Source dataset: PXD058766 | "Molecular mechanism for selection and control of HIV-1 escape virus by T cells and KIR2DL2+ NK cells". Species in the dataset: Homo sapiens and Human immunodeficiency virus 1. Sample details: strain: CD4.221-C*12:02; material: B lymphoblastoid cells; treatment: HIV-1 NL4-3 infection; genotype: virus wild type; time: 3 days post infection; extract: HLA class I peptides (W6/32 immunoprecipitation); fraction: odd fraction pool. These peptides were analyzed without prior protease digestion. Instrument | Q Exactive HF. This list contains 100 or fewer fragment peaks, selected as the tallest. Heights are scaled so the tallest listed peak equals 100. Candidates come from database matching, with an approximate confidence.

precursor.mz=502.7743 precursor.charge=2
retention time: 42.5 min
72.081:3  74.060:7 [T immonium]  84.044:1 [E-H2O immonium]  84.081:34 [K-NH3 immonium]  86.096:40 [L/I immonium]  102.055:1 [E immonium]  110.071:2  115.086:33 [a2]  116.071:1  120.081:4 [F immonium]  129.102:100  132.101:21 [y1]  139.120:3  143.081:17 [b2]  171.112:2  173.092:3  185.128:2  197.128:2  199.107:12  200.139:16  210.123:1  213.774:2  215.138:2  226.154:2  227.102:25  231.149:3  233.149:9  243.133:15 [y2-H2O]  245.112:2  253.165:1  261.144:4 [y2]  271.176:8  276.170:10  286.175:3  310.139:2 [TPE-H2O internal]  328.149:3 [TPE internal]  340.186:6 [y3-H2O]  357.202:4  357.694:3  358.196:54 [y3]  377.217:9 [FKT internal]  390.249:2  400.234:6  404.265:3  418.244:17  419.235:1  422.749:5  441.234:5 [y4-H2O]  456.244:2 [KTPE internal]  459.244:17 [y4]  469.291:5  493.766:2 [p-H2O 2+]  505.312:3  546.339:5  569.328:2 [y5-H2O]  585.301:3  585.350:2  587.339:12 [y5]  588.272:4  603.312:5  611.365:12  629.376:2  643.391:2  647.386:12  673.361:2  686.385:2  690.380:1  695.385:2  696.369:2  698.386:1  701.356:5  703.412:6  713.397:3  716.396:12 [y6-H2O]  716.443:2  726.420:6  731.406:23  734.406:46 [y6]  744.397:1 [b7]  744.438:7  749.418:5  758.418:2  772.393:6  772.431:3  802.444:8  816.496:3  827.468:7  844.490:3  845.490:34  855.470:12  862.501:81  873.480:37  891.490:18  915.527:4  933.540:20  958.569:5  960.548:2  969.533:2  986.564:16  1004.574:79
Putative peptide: AAQFKTPEL
Estimated confidence: firm, 99%
Modifications: none; Chemical formula: C46H73N11O14; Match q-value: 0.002; Order taken from the database: none